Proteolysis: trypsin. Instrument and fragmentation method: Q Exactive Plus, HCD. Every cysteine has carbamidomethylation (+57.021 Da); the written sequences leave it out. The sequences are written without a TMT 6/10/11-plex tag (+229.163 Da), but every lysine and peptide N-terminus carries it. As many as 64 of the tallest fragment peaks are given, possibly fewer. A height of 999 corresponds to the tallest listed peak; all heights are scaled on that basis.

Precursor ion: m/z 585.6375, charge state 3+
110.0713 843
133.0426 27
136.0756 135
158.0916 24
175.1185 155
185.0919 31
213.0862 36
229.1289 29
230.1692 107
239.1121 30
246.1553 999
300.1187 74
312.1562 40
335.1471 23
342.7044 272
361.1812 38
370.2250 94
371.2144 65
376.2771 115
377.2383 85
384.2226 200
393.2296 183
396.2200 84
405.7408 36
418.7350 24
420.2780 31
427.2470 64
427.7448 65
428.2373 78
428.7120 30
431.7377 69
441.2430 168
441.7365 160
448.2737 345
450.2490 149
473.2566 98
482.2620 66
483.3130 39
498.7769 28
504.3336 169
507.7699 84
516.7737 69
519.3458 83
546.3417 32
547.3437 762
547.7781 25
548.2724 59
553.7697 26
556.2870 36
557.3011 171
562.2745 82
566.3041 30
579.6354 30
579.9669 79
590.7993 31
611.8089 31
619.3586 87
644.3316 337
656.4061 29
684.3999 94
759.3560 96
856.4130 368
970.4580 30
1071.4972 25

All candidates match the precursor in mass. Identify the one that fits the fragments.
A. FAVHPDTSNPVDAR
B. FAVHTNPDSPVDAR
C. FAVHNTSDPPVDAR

B

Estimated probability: 0.99
Assignments: [(175.1185, "y1"), (246.1553, "y2"), (361.1812, "y3"), (557.3011, "y5"), (644.3316, "y6"), (759.3560, "y7"), (856.4130, "y8"), (428.7120, "y8^2+"), (970.4580, "y9"), (1071.4972, "y10"), (377.2383, "b1"), (448.2737, "b2"), (547.3437, "b3"), (684.3999, "b4"), (342.7044, "b4^2+"), (393.2296, "b5^2+"), (450.2490, "b6^2+"), (498.7769, "b7^2+"), (556.2870, "b8^2+"), (158.0916, "y1-17"), (229.1289, "y2-17"), (384.2226, "b5-18^2+"), (441.2430, "b6-18^2+"), (441.7365, "b6-17^2+"), (547.7781, "b8-17^2+"), (590.7993, "b9-18^2+"), (420.2780, "a2"), (519.3458, "a3"), (656.4061, "a4"), (579.6354, "prec-18^3+"), (579.9669, "prec-17^3+"), (185.0919, "internal SP"), (213.0862, "internal PD"), (239.1121, "internal HT"), (300.1187, "internal PDS"), (312.1562, "internal PVD"), (110.0713, "immonium H"), (230.1692, "tag ion")]